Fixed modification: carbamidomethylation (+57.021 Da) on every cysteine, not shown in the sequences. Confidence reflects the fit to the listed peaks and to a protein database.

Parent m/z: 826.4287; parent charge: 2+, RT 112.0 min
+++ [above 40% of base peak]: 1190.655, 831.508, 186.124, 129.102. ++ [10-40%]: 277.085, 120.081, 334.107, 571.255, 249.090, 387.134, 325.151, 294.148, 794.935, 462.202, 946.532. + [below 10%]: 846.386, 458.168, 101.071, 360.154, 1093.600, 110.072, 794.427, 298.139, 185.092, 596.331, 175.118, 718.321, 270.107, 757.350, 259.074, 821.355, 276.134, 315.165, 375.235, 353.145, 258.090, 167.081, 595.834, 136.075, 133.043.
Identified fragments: 175.12 y1 | 375.24 y3 | 831.51 y7 | 946.53 y8 | 1093.60 y9 | 1190.66 y10 | 595.83 y10++ | 277.09 b2 | 334.11 b3 | 462.20 b4 | 821.36 b7 | 259.07 b2-H2O | 270.11 b3-CH4SO | 757.35 b7-CH4SO | 249.09 a2 | 794.43 precursor-CH4SO++ | 186.12 GK internal | 315.17 EGK internal | 360.15 PFD internal | 120.08 imm F | 596.33 y10++ 13C | 794.94 precursor-CH4SO++ 13C
Peptide candidates: {"M(ox)EGKPFDPVFILSR": "99%"}
Modifications: oxidation on M1
Monoisotopic mass: 1650.8440 Da
Intensity explained: 71%
Bond coverage: 8 of 13
From protein: Cytochrome P450 2F2 (Cyp2f2, P33267)

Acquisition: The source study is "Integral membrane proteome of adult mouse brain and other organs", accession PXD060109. The biological material was derived from Mus musculus. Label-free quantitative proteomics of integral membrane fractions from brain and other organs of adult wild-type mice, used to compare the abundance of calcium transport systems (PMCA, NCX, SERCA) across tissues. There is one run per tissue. Sample conditions: genotype: wild type; material: lung; extract: integral membrane fraction (carbonate-extracted); time: adult. The sample was digested using trypsin.